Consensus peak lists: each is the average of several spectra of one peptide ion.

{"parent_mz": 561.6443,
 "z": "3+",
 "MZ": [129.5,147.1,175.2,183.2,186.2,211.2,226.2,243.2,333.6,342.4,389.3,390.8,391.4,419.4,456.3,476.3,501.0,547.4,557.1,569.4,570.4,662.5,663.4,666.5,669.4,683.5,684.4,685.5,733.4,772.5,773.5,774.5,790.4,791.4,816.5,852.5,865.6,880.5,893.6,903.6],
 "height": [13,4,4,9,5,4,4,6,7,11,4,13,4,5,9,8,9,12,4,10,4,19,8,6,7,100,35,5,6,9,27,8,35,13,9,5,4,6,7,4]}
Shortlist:
1. LRGELNPLQDASGGKK (99%)
Modified residues: none
Theoretical neutral mass: 1681.9111 Da
Residues the ladder does not order: L1-E4, G13-K15
Ions assigned: 683.5 b6, 790.4 y8, 684.4 b6 13C, 773.5 y8-NH3, 662.5 y7, 390.8 b7^2, 791.4 y8 13C, 547.4 y6, 342.4 b6^2, 569.4 b5, 501.0 y10^2, 456.3 b4, 774.5 y8-NH3 13C, 663.4 y7 13C, 476.3 y5, 893.6 b8, 666.5 b6-NH3, 570.4 b5 13C, 903.6 y9, 389.3 y4, 147.1 y1

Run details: Material from Zea mays was analysed. The technique used to fragment the peptides was HCD. Fragment m/z values are accurate only to about 0.5.